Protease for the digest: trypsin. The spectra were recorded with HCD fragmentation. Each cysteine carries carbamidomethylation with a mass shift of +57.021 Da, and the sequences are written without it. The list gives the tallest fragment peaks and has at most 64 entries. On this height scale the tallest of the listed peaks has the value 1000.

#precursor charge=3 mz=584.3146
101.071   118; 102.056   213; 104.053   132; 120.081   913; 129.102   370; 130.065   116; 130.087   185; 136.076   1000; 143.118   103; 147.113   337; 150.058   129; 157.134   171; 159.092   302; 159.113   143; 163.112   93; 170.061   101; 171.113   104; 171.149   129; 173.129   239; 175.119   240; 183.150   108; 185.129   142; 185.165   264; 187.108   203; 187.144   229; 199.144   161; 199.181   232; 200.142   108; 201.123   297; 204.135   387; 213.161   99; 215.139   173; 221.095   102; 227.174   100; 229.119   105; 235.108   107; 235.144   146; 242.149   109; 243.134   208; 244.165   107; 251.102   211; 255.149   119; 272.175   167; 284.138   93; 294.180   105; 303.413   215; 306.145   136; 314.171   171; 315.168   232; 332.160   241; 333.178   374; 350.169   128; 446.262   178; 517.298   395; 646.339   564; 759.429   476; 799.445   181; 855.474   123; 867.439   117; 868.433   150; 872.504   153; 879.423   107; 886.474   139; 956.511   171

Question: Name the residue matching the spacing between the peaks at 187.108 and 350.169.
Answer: The gap comes to 163.061. The residue that fits is tyrosine (Y), residue mass 163.063.

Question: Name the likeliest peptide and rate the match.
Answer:
- VSYVSTGGGALLEAIEGK: confident, 99%

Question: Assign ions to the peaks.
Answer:
- 136.076: immonium Y
- 646.339: y6
- 759.429: y7
- 517.298: y5
- 204.135: y2
- 333.178: y3
- 129.102: y1-H2O
- 147.113: y1
- 332.160: b3-H2O
- 315.168: y3-H2O
- 102.056: immonium E
- 187.108: b2
- 130.087: y1-NH3
- 446.262: y4
- 314.171: int LEA
- 872.504: y8
- 159.113: a2
- 350.169: b3
- 855.474: y8-NH3
- 242.149: int GAL
- 879.423: b10

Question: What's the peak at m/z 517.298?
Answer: Assignment for m/z 517.298: y5, i.e. the last 5 residues (AIEGK), charge 1+.

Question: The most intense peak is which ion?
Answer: mz=136.076; ion=immonium Y; description=the immonium ion of tyrosine